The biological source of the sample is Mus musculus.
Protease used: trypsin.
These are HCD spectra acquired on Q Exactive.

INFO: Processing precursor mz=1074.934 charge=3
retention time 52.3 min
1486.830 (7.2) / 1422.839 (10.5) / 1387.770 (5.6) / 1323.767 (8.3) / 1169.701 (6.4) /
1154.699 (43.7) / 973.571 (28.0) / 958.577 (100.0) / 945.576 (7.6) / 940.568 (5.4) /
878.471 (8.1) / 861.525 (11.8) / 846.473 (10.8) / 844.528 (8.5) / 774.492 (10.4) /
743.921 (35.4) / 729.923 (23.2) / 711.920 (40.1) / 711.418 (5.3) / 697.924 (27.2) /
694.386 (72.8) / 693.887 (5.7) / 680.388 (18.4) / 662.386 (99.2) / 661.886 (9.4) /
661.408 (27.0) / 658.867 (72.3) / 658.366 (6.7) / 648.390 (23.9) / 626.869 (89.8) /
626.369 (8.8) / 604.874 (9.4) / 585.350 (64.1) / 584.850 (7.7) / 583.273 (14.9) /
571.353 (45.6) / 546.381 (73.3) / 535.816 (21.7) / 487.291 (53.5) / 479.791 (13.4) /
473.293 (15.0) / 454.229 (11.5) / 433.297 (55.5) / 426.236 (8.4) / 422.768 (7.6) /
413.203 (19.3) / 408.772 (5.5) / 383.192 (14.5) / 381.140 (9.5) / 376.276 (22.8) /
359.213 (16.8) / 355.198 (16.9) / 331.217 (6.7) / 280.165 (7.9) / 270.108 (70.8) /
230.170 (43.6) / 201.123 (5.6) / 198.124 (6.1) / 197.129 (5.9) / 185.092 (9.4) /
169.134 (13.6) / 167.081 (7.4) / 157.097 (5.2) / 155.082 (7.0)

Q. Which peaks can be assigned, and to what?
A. {"y1": 376.276, "y2": 433.297, "y3": 546.381, "y4": 661.408, "y5": 774.492, "y6": 861.525, "y7": 958.577, "y7(2+)": 479.791, "y9": 1154.699, "b1": 359.213, "b3": 844.528, "b3(2+)": 422.768, "b4": 973.571, "b4(2+)": 487.291, "b5(2+)": 535.816, "b6": 1169.701, "b6(2+)": 585.350, "b7(2+)": 658.867, "b8": 1387.770, "b8(2+)": 694.386, "b9": 1486.830, "b9(2+)": 743.921, "b12(2+)": 878.471, "y7-H2O": 940.568, "b8-CH4SO": 1323.767, "b9-CH4SO": 1422.839, "a1": 331.217, "a4": 945.576, "int PG": 155.082, "int PS-CO": 157.097, "int PS-H2O": 167.081, "int PV-CO": 169.134, "int PS": 185.092, "int PV": 197.129, "int SL": 201.123, "int PGD": 270.108, "int PGDL": 383.192, "int PSLD": 413.203, "int PGDLA": 454.229, "int PGDLAE": 583.273, "cleaved tag": 230.170}

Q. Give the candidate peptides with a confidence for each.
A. {"(+229.16)-EQK(+229.16)EPVM(+15.99)AVPGDLAEPVPSLDLGK(+229.16)": 0.99}

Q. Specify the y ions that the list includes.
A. y1, y2, y3, y4, y5, y6, y7 and y9.

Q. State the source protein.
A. Myozenin-3 (Myoz3, Q8R4E4), residues 5 to 28.

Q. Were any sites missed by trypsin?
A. The enzyme failed to cut after K3, giving a count of 1.